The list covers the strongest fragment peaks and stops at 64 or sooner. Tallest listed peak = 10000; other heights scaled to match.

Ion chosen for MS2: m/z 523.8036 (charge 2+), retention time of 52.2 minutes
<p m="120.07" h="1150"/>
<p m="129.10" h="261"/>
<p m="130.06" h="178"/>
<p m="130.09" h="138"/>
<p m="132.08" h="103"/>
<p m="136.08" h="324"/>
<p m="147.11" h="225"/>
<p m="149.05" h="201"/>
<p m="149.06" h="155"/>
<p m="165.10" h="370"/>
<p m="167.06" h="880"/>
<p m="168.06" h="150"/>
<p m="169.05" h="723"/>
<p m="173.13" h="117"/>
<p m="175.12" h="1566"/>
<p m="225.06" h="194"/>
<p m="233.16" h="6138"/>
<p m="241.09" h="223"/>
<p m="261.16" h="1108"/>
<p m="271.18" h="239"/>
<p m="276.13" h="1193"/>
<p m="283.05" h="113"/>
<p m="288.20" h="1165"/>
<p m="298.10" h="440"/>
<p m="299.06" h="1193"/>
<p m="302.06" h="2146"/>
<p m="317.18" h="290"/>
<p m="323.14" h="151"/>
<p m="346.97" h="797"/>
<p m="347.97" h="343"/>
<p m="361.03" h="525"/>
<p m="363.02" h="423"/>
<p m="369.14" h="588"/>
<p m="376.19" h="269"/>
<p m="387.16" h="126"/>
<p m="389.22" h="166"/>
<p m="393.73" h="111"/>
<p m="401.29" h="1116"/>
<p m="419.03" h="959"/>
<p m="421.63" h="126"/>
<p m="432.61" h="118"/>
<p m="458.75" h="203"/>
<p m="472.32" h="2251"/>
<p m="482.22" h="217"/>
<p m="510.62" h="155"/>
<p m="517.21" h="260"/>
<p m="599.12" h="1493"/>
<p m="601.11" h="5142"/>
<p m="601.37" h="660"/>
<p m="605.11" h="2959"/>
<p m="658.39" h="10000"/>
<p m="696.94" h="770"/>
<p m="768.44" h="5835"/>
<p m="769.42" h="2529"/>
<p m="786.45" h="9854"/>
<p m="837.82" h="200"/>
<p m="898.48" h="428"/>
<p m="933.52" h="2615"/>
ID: IFQGEALLR 99%
Mods: none; Elemental formula: C48H79N13O13; Monoisotopic mass: 1045.5920 Da; Precursor error: +0.6 ppm; Matched intensity: 65%; Bond coverage: 8 of 8; Taxon: Plasmodium falciparum; Measured neutral mass: 1045.593 Da
Annotation: 658.39: y(6), 786.45: y(7), 233.16: a(2), 768.44: y(7)-H2O, 933.52: y(8), 769.42: y(7)-NH3, 472.32: y(4), 175.12: y(1), 276.13: FQ internal, 288.20: y(2), 401.29: y(3), 261.16: b(2), 601.37: y(5), 271.18: y(2)-NH3, 458.75: y(8)-NH3^2, 389.22: b(3), 393.73: y(7)^2

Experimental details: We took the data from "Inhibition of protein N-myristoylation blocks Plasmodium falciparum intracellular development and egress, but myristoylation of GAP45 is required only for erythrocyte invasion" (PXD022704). Organism of origin: Plasmodium falciparum 3D7. The sample: strain: 3D7; material: schizont-stage parasites (saponin-lysed infected erythrocytes); treatment: vehicle (DMSO); time: 11 hours labelling, 34 to 45 hours post-invasion; medium: RPMI 1640 with Albumax II; extract: YnMyr-labelled proteins, neutravidin enriched. The peptides come from proteins digested with trypsin. The instrument in this experiment was Q Exactive.